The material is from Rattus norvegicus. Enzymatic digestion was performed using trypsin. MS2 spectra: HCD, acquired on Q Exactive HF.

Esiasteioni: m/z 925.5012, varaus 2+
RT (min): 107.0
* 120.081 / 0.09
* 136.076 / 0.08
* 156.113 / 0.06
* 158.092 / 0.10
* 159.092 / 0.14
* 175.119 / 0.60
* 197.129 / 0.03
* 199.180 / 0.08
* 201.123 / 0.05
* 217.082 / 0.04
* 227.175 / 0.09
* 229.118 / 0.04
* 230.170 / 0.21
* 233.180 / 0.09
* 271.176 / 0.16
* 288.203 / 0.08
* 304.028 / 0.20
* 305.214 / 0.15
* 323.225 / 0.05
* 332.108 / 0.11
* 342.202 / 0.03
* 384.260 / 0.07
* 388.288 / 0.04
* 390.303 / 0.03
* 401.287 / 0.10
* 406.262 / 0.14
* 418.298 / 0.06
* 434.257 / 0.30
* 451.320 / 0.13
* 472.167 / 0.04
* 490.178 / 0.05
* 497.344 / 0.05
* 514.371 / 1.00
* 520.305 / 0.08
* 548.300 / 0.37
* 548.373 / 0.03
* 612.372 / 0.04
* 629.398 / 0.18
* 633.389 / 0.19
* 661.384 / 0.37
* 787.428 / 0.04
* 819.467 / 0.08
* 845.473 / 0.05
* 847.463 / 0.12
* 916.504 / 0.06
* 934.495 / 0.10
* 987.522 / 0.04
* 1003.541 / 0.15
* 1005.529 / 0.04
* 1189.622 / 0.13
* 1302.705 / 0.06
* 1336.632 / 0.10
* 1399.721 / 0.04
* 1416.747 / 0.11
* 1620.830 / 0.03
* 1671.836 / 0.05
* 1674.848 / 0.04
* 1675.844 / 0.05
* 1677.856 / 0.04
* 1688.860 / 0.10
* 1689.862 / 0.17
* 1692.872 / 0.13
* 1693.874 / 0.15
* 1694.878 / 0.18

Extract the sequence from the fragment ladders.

Taking the precursor at m/z 925.5012 with its charge of 2+, we get a neutral mass of 1848.988 Da.

The y-ion series, read from the C-terminus, with a start of 19.018 (water plus a proton):
y1 175.119: +156.101 = R
y2 288.203: +113.084 = L/I
y3 401.287: +113.084 = L/I
y4 514.371: +113.084 = L/I
y5 629.398: +115.027 = D
y7 845.473: +216.075 = a gap that may be D + T, or E + S (this step gives no order)
y8 916.504: +71.031 = A
y9 1003.541: +87.037 = S
y10 1189.622: +186.081 = W
y11 1302.705: +113.083 = L/I
y12 1416.747: +114.042 = N
Remaining mass between the last y ion and MH+: 433.25 = E with the terminal +304.21

The b ladder begins at 1.007 (a proton) and is read from the N-terminus:
b1 434.257: +433.250 = E with the terminal +304.21
b2 548.300: +114.043 = N
b3 661.384: +113.084 = L/I
b4 847.463: +186.079 = W
b5 934.495: +87.032 = S
b6 1005.529: +71.034 = A
b ion 1336.632: +331.103 = residues not identified by this step

These steps get as far as [TMTpro]-ENLWSA[gap 216.075]DLLLR, leaving the gaps open. L is written for L/I.

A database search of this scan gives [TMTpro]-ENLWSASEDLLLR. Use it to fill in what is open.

216.075: SE, 216.075 by calculation
Total: 1848.991 Da calculated, 1848.988 Da from the precursor.

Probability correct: 0.99
Fragment matches: y1 = 175.119; y2 = 288.203; y3 = 401.287; y4 = 514.371; y5 = 629.398; y7 = 845.473; y8 = 916.504; y9 = 1003.541; y10 = 1189.622; y11 = 1302.705; y12 = 1416.747; b1 = 434.257; b2 = 548.300; b3 = 661.384; b4 = 847.463; b5 = 934.495; b6 = 1005.529; b9 = 1336.632; y1-NH3 = 158.092; y2-NH3 = 271.176; y3-NH3 = 384.260; y4-NH3 = 497.344; y5-NH3 = 612.372; y12-NH3 = 1399.721; b6-H2O = 987.522; a1 = 406.262; a2 = 520.305; a3 = 633.389; a4 = 819.467; int. LL-CO = 199.180; int. DL-CO = 201.123; int. SE = 217.082; int. LL = 227.175; int. DL = 229.118; int. SED = 332.108; int. DLL = 342.202; imm(W) = 159.092; whole tag = 305.214